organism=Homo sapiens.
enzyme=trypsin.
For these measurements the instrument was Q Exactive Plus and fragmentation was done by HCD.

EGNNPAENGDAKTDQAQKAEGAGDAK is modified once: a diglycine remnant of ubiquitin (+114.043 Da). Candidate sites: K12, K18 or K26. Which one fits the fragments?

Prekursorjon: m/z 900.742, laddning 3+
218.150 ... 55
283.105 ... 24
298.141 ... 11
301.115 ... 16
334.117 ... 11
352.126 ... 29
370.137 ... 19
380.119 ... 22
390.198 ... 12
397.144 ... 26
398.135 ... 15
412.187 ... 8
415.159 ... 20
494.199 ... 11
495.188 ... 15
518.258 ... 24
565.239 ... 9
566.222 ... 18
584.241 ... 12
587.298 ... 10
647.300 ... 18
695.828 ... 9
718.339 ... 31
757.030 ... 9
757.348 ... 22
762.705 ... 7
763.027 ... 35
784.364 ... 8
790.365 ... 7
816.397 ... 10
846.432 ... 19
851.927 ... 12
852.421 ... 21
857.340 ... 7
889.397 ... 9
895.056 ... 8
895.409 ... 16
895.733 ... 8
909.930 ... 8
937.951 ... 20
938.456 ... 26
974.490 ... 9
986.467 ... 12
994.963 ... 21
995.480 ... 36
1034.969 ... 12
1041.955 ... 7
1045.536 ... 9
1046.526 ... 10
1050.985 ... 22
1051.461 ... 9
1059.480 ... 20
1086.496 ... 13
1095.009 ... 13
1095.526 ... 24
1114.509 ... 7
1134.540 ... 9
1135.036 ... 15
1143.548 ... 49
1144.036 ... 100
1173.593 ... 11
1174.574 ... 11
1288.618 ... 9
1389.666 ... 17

y9 at 846.432, y12 at 1173.593 and y14 at 1389.666 can be matched with the modification on K12, but not with it on K18. The assignment to K12 agrees with y2 at 218.150, y6 at 518.258 and y8 at 718.339, while the assignment to K26 does not. The location is K12: EGNNPAENGDAK[GG]TDQAQKAEGAGDAK.

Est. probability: 0.99
Peak identities: 218.150 [y2]; 283.105 [b3-H2O]; 298.141 [internal PAE]; 301.115 [b3]; 390.198 [y4]; 397.144 [b4-H2O]; 398.135 [b4-NH3]; 415.159 [b4]; 494.199 [b5-H2O]; 495.188 [b5-NH3]; 518.258 [y6]; 565.239 [b6-H2O]; 566.222 [b6-NH3]; 587.298 [y12²⁺]; 647.300 [y7]; 718.339 [y8]; 816.397 [y15²⁺]; 846.432 [y9]; 851.927 [y16²⁺]; 895.056 [p-NH3³⁺]; 937.951 [y18²⁺]; 938.456 [y18²⁺ 13C]; 974.490 [y10]; 986.467 [y19-NH3²⁺]; 994.963 [y19²⁺]; 1045.536 [y11]; 1050.985 [y20-NH3²⁺]; 1059.480 [y20²⁺]; 1086.496 [y21-NH3²⁺]; 1095.009 [y21²⁺]; 1134.540 [y22-H2O²⁺]; 1135.036 [y22-NH3²⁺]; 1143.548 [y22²⁺]; 1173.593 [y12]; 1288.618 [y13]; 1389.666 [y14]